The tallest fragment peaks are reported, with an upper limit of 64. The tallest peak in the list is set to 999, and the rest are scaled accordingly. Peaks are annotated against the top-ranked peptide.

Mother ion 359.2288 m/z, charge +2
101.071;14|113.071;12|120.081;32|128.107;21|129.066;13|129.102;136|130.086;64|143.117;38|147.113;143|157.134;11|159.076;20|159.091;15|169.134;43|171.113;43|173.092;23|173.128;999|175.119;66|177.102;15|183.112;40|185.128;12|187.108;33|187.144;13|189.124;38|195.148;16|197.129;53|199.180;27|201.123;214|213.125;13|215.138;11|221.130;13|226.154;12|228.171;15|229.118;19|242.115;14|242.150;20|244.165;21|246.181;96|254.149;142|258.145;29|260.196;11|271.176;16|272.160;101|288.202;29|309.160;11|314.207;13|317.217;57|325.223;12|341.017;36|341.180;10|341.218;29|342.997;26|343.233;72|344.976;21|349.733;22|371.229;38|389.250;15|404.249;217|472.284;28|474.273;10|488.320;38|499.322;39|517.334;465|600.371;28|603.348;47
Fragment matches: a2 (173.128); y5 (517.334); y4 (404.249); b2 (201.123); y1 (147.113); int. LSA-18 (254.149); y1-18 (129.102); int. LSA (272.160); y2 (246.181); y1-17 (130.086); y3 (317.217); int. AV (171.113); b2-18 (183.112); y5-18 (499.322); int. AV-28 (143.117); int. LSAV (371.229); int. SAV (258.145); int. SA (159.076); y2-18 (228.171); b3 (314.207)
Best hit: SLLSAVK
Probability correct: 98%
Alternative assignments: none found
Modified residues: none
Chemical formula: C32H60N8O10
Theoretical neutral mass: 716.4432 Da
Error: -0.3 ppm
Bond coverage: 5 of 6
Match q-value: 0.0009
Protein: SNU114 homolog (MARPO_0008s0107, A0A2R6XMT2)
Observed mass: 716.443 Da
Stretches of unproven order: S1-L2

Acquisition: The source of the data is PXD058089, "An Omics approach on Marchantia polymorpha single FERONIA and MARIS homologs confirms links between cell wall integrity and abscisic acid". Taxon: Marchantia polymorpha. Recorded for this sample: run type: fraction series; material: thallus with rhizoids; pooled conditions: Tak-1, Tak-2, Mpfer-1, Mpmri-1; extract: strong cation exchange fractionation; fraction: SCX fraction 7. The proteins underwent trypsin digestion. Acquisition details: instrument Q Exactive Plus, fragmentation HCD.